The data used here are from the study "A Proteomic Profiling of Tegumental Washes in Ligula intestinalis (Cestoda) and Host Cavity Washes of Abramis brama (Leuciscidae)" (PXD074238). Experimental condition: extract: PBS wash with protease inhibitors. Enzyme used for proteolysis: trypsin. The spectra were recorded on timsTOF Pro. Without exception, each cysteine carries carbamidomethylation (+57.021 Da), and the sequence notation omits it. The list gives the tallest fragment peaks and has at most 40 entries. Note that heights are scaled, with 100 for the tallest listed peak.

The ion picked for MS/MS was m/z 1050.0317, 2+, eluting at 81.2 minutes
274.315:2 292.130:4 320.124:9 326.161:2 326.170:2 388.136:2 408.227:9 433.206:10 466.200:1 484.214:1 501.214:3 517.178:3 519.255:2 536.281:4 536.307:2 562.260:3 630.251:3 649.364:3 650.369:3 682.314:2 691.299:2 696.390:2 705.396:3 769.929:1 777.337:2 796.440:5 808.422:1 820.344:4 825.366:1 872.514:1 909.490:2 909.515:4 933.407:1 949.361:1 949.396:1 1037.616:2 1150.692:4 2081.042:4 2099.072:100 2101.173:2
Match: [Formyl]-SGFIEEEELKLFLQNFK, 85%
Mods: formylation on the N-terminus | Precursor mass error: -6.4 ppm | Share of listed intensity explained: 80% | Bond coverage: 12 of 16 | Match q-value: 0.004 | Stretches of unproven order: S1-F3, N15-K17
Explained peaks: [(292.130, "a3"), (320.124, "b3"), (388.136, "int(EEE)"), (408.227, "y3"), (433.206, "b4"), (517.178, "int(EEEE)"), (519.255, "y4-17"), (536.281, "y4"), (562.260, "b5"), (649.364, "y5"), (691.299, "b6"), (696.390, "y11-17^2+"), (796.440, "y6"), (820.344, "b7"), (909.515, "y7"), (949.396, "b8"), (1037.616, "y8"), (1150.692, "y9"), (2099.072, "prec")]